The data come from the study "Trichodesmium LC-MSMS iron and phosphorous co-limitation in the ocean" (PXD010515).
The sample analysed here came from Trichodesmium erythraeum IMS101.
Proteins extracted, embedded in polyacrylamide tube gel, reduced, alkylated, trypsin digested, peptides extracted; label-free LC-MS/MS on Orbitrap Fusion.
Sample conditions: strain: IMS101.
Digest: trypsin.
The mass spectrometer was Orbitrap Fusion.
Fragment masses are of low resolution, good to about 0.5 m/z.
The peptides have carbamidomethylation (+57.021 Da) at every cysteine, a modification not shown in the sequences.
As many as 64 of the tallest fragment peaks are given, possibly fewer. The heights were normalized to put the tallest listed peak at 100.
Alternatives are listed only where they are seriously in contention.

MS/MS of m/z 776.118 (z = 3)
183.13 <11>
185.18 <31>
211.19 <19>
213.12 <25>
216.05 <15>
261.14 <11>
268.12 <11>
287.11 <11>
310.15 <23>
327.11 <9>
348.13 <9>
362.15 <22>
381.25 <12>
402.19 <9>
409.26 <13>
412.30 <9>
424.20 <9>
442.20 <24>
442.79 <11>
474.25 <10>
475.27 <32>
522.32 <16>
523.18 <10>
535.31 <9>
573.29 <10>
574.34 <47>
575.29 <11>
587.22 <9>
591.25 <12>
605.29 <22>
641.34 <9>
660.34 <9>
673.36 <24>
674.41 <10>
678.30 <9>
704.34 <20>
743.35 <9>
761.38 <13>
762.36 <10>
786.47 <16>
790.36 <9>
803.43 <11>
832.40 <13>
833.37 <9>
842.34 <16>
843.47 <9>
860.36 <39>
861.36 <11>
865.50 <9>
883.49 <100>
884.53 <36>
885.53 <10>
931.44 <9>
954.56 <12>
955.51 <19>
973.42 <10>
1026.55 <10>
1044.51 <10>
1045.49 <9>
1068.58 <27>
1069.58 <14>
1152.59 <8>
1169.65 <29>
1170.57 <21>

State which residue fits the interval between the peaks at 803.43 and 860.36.
Peak-to-peak difference 56.93; matches glycine (G), residue mass 57.02.

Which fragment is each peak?
| m/z | ion |
|---|---|
| 185.18 | a(2) |
| 213.12 | b(2) |
| 261.14 | y(2) |
| 362.15 | y(3) |
| 442.20 | y(8)++ |
| 475.27 | y(4) |
| 574.34 | y(5) |
| 575.29 | y(5) 13C |
| 605.29 | a(6) |
| 673.36 | y(6) |
| 674.41 | y(6) 13C |
| 704.34 | b(7) |
| 786.47 | y(7) |
| 803.43 | b(8) |
| 832.40 | a(9) |
| 860.36 | b(9) |
| 861.36 | b(9) 13C |
| 865.50 | y(8)-H2O |
| 883.49 | y(8) |
| 884.53 | y(8) 13C |
| 954.56 | y(9) |
| 955.51 | b(10)-H2O |
| 973.42 | b(10) |
| 1026.55 | b(11)-H2O |
| 1044.51 | b(11) |
| 1068.58 | y(10) |
| 1069.58 | y(10) 13C |
| 1152.59 | y(11)-NH3 |
| 1169.65 | y(11) |
| 1170.57 | y(11) 13C |

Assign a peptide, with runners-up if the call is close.
VLGSFEAVGIAITNAPLVVLTNK
Confidence: 99%
Not ruled out: none close